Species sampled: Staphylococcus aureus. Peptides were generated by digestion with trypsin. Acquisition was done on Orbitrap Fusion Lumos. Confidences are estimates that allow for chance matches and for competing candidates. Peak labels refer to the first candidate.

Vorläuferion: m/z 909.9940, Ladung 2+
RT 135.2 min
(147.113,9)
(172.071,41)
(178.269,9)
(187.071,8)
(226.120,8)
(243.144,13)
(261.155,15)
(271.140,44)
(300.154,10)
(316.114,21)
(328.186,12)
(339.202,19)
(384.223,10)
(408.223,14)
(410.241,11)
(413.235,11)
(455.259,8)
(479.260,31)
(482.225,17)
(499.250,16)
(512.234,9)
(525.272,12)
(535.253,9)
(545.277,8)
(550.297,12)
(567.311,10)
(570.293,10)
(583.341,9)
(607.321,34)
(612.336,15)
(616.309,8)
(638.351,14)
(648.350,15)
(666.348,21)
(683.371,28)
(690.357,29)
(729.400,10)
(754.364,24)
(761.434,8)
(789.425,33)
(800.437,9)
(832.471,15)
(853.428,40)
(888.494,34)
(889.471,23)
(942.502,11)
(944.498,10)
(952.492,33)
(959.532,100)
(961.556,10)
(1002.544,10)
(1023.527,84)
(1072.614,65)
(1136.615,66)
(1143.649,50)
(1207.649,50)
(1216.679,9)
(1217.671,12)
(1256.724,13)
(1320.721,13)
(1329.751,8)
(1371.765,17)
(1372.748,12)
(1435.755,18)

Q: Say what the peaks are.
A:
- y1 +K, 147.113
- y2 +N, 261.155
- y3 +F, 408.223
- y4 +A, 479.260
- y5 +A, 550.297
- y6 +G, 607.321
- y8 +VM(+15.99), 853.428
- y9 +V, 952.492
- y10 +A, 1023.527
- y11 +I, 1136.615
- y12 +A, 1207.649
- y13 +L, 1320.721
- y14 +D, 1435.755
- b2 +GN, 172.071
- b3 +V, 271.140
- b4 +L, 384.223
- b5 +D, 499.250
- b6 +L, 612.336
- b7 +A, 683.371
- y7-CH4SO, 690.357
- y8-CH4SO, 789.425
- y9-CH4SO, 888.494
- y10-CH4SO, 959.532
- y11-CH4SO, 1072.614
- y12-CH4SO, 1143.649
- y14-CH4SO, 1371.765
- b5-NH3, 482.225
- b7-NH3, 666.348
- a3, 243.144
- DLA internal, 300.154
- VLD internal, 328.186
- LDLA internal, 413.235

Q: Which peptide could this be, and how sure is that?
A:
  GNVLDLAIAVVM(+15.99)GAAFNK | confident, 99%